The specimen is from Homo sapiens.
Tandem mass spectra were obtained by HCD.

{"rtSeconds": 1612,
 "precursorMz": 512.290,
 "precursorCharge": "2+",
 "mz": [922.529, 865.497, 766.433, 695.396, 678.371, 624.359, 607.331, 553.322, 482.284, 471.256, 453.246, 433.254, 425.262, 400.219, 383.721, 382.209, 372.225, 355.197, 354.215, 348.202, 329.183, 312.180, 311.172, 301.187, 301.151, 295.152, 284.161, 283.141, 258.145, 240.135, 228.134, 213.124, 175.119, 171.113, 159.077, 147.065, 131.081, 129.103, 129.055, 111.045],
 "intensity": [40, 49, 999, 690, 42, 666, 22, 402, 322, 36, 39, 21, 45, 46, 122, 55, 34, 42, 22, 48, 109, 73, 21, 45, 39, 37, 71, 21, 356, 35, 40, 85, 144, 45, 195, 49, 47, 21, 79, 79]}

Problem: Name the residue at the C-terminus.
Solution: Arginine (R)

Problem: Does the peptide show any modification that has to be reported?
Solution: None to report.

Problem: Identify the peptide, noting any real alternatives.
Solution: TGVAAAAGLHR (firm, 99%)

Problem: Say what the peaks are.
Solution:
m/z 175.12: y(1) +R
m/z 312.18: y(2) +H
m/z 425.26: y(3) +L
m/z 482.28: y(4) +G
m/z 553.32: y(5) +A
m/z 624.36: y(6) +A
m/z 695.40: y(7) +A
m/z 348.20: y(7)^2
m/z 766.43: y(8) +A
m/z 383.72: y(8)^2
m/z 865.50: y(9) +V
m/z 433.25: y(9)^2
m/z 922.53: y(10) +G
m/z 159.08: b(2) +TG
m/z 258.15: b(3) +V
m/z 329.18: b(4) +A
m/z 400.22: b(5) +A
m/z 471.26: b(6) +A
m/z 295.15: y(2)-17
m/z 607.33: y(6)-17
m/z 678.37: y(7)-17
m/z 240.14: b(3)-18
m/z 311.17: b(4)-18
m/z 382.21: b(5)-18
m/z 453.25: b(6)-18
m/z 131.08: a(2)
m/z 301.19: a(4)
m/z 372.23: a(5)
m/z 171.11: int(VA)
m/z 228.13: int(GVA)

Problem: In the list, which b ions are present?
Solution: b2, b3, b4, b5 and b6.

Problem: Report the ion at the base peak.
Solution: The ion at m/z 766.433 is y(8), corresponding to the last 8 residues (AAAAGLHR), charge 1+.

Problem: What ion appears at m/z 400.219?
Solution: At m/z 400.219: b(5), corresponding to the first 5 residues (TGVAA), charge 1+.